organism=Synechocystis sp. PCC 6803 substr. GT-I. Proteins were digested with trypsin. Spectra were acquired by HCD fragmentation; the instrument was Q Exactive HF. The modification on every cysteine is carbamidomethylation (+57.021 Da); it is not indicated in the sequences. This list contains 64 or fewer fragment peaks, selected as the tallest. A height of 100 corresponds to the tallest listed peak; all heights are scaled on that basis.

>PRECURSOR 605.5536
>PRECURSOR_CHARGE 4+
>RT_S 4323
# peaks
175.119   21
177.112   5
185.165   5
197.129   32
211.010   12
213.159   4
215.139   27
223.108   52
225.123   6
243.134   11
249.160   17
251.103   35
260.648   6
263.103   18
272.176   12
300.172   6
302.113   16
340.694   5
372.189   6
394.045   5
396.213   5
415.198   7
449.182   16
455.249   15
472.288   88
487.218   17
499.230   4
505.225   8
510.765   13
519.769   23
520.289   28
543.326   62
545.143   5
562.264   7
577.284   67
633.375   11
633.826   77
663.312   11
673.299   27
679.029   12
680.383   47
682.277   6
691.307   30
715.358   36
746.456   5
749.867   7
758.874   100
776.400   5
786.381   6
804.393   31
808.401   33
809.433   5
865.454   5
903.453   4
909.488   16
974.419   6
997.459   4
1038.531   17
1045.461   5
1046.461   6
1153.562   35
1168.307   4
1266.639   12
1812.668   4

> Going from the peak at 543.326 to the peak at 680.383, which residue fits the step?
That is a gap of 137.057, so it matches histidine (H) (residue mass 137.059).

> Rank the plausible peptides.
  ELFDWLVSYIDETQHAPSIR - 0.99

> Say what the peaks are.
175.119 [y(1)], 185.165 [internal LV-CO], 213.159 [internal LV], 215.139 [a(2)], 223.108 [internal SY-CO], 225.123 [b(2)-H2O], 243.134 [b(2)], 251.103 [internal SY], 263.103 [internal FD], 272.176 [internal WL-CO], 300.172 [internal WL], 302.113 [internal DW], 340.694 [y(6)++], 372.189 [b(3)-H2O], 396.213 [y(7)-NH3++], 415.198 [internal DWL], 449.182 [internal FDW], 455.249 [y(8)++], 472.288 [y(4)], 487.218 [b(4)-H2O], 505.225 [b(4)], 510.765 [y(9)-H2O++], 519.769 [y(9)++], 543.326 [y(5)], 562.264 [internal LFDW], 577.284 [y(10)++], 633.826 [y(11)++], 663.312 [a(5)], 673.299 [b(5)-H2O], 680.383 [y(6)], 691.307 [b(5)], 715.358 [y(12)++], 749.867 [y(13)-H2O++], 758.874 [y(13)++], 776.400 [a(6)], 786.381 [b(6)-H2O], 804.393 [b(6)], 808.401 [y(14)++], 903.453 [b(7)], 909.488 [y(8)], 1038.531 [y(9)], 1153.562 [b(9)], 1266.639 [b(10)]